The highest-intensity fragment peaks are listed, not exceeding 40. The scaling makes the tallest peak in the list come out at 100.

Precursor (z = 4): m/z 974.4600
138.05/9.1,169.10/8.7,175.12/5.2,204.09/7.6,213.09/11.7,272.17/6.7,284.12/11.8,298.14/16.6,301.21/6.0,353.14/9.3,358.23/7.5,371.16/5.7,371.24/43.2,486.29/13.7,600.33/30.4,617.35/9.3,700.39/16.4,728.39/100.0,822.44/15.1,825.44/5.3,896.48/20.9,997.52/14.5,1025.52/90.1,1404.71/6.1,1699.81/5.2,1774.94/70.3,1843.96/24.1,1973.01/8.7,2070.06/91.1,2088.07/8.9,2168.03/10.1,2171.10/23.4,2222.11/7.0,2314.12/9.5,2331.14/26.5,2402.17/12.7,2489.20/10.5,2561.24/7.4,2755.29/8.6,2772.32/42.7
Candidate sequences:
1) (tmt)-AGQNQPAEPDASAC(cam)TPES(ph)PQEELLSRPAPADVPR - fairly confident, 95%
Precursor error: +0.4 ppm
Explained intensity: 90%
Cleavages seen: 14 of 33
Taxon: Homo sapiens
Measured neutral mass: 3893.811 Da
Stretches of unproven order: P9-T15, P16-S18, P19-R26, P27-D31
Peak labels:
* 728.39 = b5
* 2070.06 = y19-H3PO4
* 1025.52 = b8
* 1774.94 = y16
* 371.24 = y3
* 2772.32 = y26-H3PO4
* 600.33 = b4
* 2331.14 = y21-H3PO4
* 1843.96 = y17-H3PO4
* 2171.10 = y20-H3PO4
* 896.48 = b7
* 298.14 = PAE internal
* 700.39 = a5
* 822.44 = y8
* 997.52 = a8
* 486.29 = b3
* 2402.17 = y22-H3PO4
* 284.12 = PDA internal
* 213.09 = PD internal
* 2489.20 = y23-H3PO4
* 2168.03 = y19
* 1973.01 = y18-H3PO4
* 169.10 = PA internal
* 358.23 = b2
* 272.17 = y2
* 301.21 = b1
* 371.16 = PDAS internal
* 825.44 = b6
* 175.12 = y1

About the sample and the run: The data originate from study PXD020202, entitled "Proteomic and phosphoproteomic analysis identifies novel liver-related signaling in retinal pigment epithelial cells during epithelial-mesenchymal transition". Taxon: Homo sapiens. Sample conditions: strain: hiPSC-derived retinal pigment epithelium (from IMR-90 fibroblast iPSCs); material: cells. Proteolysis: trypsin. Instrument | Q Exactive. Where isotope peaks gave a fragment's charge, it was converted to its singly charged m/z.